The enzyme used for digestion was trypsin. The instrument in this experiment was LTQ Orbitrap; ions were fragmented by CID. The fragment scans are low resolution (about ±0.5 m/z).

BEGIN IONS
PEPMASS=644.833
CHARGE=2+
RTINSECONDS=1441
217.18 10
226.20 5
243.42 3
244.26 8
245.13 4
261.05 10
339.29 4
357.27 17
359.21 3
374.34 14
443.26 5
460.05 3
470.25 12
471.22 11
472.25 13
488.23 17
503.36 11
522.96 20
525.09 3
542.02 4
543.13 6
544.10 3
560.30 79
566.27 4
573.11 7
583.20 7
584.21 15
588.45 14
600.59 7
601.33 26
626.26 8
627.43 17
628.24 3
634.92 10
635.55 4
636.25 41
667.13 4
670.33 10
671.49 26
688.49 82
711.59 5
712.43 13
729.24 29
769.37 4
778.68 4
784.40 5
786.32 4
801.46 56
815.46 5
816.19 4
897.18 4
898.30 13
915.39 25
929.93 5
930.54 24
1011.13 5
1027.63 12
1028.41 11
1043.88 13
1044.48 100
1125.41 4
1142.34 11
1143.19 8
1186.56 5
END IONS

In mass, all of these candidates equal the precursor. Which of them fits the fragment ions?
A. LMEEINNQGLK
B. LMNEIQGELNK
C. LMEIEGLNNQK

B

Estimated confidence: very strong
Annotation: 1044.48 is y9, 688.49 is y6, 560.30 is y5, 801.46 is y7, 636.25 is parent-18(2+), 729.24 is b6, 601.33 is b5, 915.39 is b8, 930.54 is y8, 522.96 is y9(2+), 488.23 is b4, 357.27 is y3-17, 584.21 is b5-17, 588.45 is y10(2+), 374.34 is y3, 898.30 is b8-17, 712.43 is b6-17, 470.25 is b4-18, 1142.34 is b10, 503.36 is y4, 670.33 is y6-18, 217.18 is a2, 261.05 is y2, 244.26 is y2-17, 1143.19 is b10 M+1, 583.20 is b5-18, 784.40 is y7-17, 1125.41 is b10-17, 769.37 is b7-17, 786.32 is b7, 359.21 is b3